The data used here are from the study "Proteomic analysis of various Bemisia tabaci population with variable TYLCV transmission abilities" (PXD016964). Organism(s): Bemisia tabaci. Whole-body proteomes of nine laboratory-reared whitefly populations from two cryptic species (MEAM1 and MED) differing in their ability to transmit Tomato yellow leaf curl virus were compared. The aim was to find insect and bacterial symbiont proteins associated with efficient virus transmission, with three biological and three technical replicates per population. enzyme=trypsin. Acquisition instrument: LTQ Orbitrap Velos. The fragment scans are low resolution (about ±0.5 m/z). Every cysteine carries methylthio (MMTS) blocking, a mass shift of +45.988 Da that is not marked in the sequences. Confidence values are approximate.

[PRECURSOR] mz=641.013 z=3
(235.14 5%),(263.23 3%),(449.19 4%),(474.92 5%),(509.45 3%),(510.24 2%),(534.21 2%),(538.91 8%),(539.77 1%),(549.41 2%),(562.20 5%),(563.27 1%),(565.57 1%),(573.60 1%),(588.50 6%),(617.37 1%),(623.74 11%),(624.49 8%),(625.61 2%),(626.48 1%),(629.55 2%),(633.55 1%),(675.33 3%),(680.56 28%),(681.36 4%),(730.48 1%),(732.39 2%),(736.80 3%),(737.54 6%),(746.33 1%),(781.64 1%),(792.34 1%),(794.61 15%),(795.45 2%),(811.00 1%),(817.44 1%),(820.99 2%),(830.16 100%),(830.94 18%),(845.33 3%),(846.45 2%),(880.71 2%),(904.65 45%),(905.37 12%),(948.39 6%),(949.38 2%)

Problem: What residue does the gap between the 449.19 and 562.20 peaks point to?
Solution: Measured gap 113.01 versus residue mass 113.08: a match to leucine or isoleucine (L/I).

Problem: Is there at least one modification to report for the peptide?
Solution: None.

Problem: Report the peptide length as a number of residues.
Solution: 17 amino acid residues.

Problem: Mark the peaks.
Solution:
  948.39 y8
  474.92 y8^2+
  538.91 y9^2+ +K
  588.50 y10^2+ +V
  623.74 y11^2+ +A
  680.56 y12^2+ +I
  794.61 y14^2+ +DI
  830.16 y15^2+ +A
  904.65 y16^2+ +C
  263.23 b2 +IC
  449.19 b4 +AD
  562.20 b5 +I
  675.33 b6 +I
  845.33 b8 +AV
  235.14 a2
  534.21 a5
  563.27 b5 13C
  846.45 b8 13C
  949.38 y8 13C

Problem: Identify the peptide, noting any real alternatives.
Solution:
1) ICADIIAVKPDIVFTEK (0.99)

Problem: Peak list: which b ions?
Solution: b2, b4, b5, b6 and b8.

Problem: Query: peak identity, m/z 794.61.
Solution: The ion y14^2+ gives the peak at m/z 794.61; it corresponds to the last 14 residues (DIIAVKPDIVFTEK), charge 2+.